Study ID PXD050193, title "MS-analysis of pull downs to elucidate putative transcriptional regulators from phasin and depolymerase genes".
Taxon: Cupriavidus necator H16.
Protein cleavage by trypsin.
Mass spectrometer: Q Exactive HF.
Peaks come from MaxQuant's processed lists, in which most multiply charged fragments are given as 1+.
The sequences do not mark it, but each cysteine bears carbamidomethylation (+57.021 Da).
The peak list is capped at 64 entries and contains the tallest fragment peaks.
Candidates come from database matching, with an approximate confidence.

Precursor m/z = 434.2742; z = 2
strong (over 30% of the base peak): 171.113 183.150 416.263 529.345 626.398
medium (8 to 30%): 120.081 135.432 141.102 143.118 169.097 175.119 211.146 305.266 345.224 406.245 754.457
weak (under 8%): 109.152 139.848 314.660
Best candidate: LGAPLALGR
Conf.: 0.99
Other contenders: none close
Modified residues: none | Explained intensity: 82% | Backbone bonds with an ion: 7 of 8 | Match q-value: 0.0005 | Precursor neutral mass: 866.534 Da | Stretches of unproven order: L7-G8
Annotation:
  141.102 int AP-CO
  143.118 a2
  169.097 int AP
  171.113 b2
  175.119 y1
  183.150 int PL-CO
  211.146 int PL
  345.224 y3
  416.263 y4
  529.345 y5
  626.398 y6
  754.457 y8